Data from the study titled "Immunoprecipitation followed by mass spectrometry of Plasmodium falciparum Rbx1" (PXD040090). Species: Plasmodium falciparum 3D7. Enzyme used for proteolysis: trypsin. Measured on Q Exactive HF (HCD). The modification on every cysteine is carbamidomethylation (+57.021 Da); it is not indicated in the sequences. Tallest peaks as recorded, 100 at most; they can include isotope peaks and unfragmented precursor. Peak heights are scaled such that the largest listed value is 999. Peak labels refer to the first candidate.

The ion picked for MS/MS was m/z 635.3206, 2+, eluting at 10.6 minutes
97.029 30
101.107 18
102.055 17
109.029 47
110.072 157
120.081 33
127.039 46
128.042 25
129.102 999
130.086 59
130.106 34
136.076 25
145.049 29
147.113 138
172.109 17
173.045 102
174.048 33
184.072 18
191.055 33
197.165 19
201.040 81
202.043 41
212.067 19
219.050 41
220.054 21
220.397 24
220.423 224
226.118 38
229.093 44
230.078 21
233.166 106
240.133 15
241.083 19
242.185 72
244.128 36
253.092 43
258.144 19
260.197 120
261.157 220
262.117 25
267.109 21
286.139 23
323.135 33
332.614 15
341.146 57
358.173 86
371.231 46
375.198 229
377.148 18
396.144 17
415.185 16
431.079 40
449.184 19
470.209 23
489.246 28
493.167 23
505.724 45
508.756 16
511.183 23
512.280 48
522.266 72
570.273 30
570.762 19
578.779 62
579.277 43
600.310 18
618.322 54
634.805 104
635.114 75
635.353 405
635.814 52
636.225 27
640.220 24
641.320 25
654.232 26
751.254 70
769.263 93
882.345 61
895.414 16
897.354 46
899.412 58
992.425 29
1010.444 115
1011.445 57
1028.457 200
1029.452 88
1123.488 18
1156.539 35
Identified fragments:
- 129.10: y1-18
- 1028.46: y8
- 110.07: imm(H)
- 147.11: y1
- 260.20: y2
- 1010.44: b8
- 1029.45: y8 13C
- 242.19: b2
- 578.78: y9^2
- 130.09: y1-17
- 899.41: y7
- 1011.45: b8 13C
- 512.28: y4
- 371.23: b3
- 505.72: b8^2
- 579.28: y9^2 13C
- 1156.54: y9
- 130.11: y1-18 13C
- 570.27: y9-17^2
- 992.43: b8-18
- 641.32: y5
- 511.18: int EEHD
- 101.11: imm(K)
- 102.06: imm(E)
- 895.41: b7
Hits:
  LKEEEEHDIK [very high, 99%]
Modifications: none
Calculated mass: 1268.6248 Da
Precursor error: +1.4 ppm
Share of listed intensity explained: 43%
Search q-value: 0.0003
Protein: Rhoptry neck protein 3 (PF3D7_1252100, Q8I4R5)
Position in protein: 1665-1674
Organism: Plasmodium falciparum
Precursor neutral mass: 1268.627 Da